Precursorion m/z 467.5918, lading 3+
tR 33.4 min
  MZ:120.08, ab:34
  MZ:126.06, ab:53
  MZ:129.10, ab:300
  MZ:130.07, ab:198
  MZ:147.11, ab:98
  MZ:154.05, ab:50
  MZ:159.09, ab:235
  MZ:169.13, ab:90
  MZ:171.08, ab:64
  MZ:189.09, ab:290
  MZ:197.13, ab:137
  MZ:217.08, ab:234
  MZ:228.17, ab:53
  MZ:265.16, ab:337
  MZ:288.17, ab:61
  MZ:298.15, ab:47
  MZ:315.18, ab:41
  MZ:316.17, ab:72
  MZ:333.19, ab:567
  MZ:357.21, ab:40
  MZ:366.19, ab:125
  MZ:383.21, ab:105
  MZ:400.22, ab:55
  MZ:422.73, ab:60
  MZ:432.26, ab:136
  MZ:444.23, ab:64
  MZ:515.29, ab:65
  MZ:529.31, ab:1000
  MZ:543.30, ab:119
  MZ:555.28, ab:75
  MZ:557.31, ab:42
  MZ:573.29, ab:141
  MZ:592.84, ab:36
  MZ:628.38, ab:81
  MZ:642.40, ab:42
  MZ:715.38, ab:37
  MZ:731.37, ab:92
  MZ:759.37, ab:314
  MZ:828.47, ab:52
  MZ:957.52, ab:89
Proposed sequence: SEVKEWLPVWK (confidence 99%)
Chemical formula: C68H101N15O17 | Monoisotopic mass: 1399.7500 Da | Bond coverage: 8 of 10 | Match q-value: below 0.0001 | Residues whose order the peaks leave open: S1-E2, V3-K4
Fragment ions:
* 129.10 = y1-H2O
* 147.11 = y1
* 159.09 = imm W
* 169.13 = int(PV-CO)
* 189.09 = a2
* 197.13 = int(PV)
* 217.08 = b2
* 228.17 = int(VK)
* 265.16 = y4++
* 315.18 = y2-H2O
* 316.17 = y2-NH3
* 333.19 = y2
* 357.21 = int(EVK)
* 383.21 = int(PVW)
* 432.26 = y3
* 529.31 = y4
* 555.28 = b5-H2O
* 557.31 = int(KEWL)
* 573.29 = b5
* 592.84 = y9++
* 642.40 = y5
* 731.37 = a6
* 759.37 = b6
* 828.47 = y6
* 957.52 = y7

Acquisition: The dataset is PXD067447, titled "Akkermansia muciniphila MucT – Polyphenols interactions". The sample is from Akkermansia muciniphila ATCC BAA-835. Sample details: strain: MucT (ATCC BAA-835); material: cells; medium: basal medium; treatment: vehicle control; time: 12 h. Cleavage enzyme: trypsin. Spectra from Orbitrap Exploris 480, fragmentation method HCD.